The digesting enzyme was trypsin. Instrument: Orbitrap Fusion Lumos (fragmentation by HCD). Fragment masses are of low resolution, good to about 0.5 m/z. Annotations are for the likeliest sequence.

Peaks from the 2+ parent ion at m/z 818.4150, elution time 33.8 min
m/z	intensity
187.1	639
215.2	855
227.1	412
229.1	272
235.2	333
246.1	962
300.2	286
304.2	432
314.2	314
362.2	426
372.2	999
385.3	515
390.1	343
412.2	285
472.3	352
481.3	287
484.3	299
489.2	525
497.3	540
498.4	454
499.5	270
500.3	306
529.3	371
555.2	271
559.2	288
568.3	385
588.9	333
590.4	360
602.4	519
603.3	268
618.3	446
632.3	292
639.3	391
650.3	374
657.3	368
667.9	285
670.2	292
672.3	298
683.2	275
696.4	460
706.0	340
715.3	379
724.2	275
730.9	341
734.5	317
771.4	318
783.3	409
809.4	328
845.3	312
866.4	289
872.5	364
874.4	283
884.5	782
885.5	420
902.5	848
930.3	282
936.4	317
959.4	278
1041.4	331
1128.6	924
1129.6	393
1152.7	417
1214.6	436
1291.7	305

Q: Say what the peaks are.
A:
a2+: 187.1
b2+: 215.2
y2+: 246.1
b3+: 314.2
b4+: 385.3
b5+: 472.3
b6+: 529.3
b7+: 657.3
b8-H2O+: 696.4
y6+: 734.5
precursor-H2O++: 809.4
a10+: 874.4
b10+: 902.5
b12+: 1128.6
b12+ 13C: 1129.6
b13+: 1291.7

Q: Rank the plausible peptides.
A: TIVASGQGSTPEYVLN
Posterior probability: 99%